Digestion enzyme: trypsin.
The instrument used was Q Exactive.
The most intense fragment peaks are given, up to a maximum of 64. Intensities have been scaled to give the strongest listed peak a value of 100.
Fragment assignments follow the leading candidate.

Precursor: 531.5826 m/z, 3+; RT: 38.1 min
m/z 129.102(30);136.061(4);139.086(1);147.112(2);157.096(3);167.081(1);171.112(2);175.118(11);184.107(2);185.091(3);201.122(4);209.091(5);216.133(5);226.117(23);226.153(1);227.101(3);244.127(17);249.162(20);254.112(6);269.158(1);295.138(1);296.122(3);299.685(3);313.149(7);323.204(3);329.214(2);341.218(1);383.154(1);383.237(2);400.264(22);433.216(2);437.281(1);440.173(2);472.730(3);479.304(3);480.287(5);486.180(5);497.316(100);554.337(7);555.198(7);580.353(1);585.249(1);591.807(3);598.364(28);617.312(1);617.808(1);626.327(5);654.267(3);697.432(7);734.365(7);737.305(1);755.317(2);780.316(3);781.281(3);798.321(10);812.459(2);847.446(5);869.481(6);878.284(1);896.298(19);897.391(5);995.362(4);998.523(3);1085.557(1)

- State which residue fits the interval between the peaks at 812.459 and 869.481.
  The gap comes to 57.022. The residue that fits is glycine (G), residue mass 57.021.

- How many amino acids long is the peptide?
  Peptide length = 14 residues.

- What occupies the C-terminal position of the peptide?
  Residue: arginine (R).

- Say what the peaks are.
  y4 = 497.316, y5 = 598.364, b2-H2O = 226.117, y3 = 400.264, y4(2+) = 249.162, b8 = 896.298, b2 = 244.127, y1 = 175.118, b8-H3PO4 = 798.321, b3-H3PO4 = 313.149, y6 = 697.432, y8 = 869.481, PSEGD internal = 486.180, y4-NH3 = 480.287, b9-H3PO4 = 897.391, a2 = 216.133, b9 = 995.362, VT internal = 201.122, y11(2+) = 591.807, y5(2+) = 299.685, PS internal = 185.091, y4-H2O = 479.304, b2-NH3 = 227.101, PS-CO internal = 157.096, PPK internal = 323.204, y9 = 998.523, y7 = 812.459, y3-NH3 = 383.237, b8-H2O = 878.284, PS-H2O internal = 167.081, y5-H2O = 580.353, y10 = 1085.557, PK internal = 226.153, PSEGDV internal = 585.249

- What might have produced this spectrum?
  DKS(+79.97)PSEGDVTPPKR
Match confidence: good
Also possible: KDS(+79.97)PSEGDVTPPKR [speculative]
Two adjacent residues could be the other way round.

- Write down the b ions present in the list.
  b2, b8 and b9.

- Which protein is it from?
  CRACD like (Cracdl, A0A8I6AQQ3, Rattus norvegicus), residues 574 to 587; number of other genes with the same peptide: 1.